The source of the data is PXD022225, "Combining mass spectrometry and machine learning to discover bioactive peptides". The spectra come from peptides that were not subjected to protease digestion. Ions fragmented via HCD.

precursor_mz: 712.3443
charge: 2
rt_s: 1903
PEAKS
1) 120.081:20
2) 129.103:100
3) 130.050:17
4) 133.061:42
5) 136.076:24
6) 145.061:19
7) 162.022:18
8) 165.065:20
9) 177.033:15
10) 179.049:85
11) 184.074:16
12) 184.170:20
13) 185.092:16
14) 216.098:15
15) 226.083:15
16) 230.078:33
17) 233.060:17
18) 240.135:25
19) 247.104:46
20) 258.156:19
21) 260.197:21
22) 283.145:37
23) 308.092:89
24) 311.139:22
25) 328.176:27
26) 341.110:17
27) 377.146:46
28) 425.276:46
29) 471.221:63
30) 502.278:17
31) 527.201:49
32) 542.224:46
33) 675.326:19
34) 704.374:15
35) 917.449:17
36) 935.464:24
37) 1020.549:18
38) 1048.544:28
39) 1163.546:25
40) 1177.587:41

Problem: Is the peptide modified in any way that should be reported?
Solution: No, there is none to report.

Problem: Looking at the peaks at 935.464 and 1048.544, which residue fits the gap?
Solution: The observed gap, 113.080, agrees with the residue mass of leucine or isoleucine (L/I), 113.084.

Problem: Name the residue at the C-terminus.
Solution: N, asparagine.

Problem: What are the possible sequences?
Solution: RTPFTTSGSLENN [99%]

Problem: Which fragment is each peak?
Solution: y4-18 at 471.221, y2 at 247.104, y1 at 133.061, b11 at 1177.587, y2-17 at 230.078, b10 at 1048.544, b9 at 935.464, imm. F at 120.081, b2 at 258.156, a10 at 1020.549, b9-18 at 917.449, b4 at 502.278, b6 at 704.374

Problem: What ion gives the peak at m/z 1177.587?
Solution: m/z 1177.587 is labelled b11, which refers to the first 11 residues (RTPFTTSGSLE), charge 1+.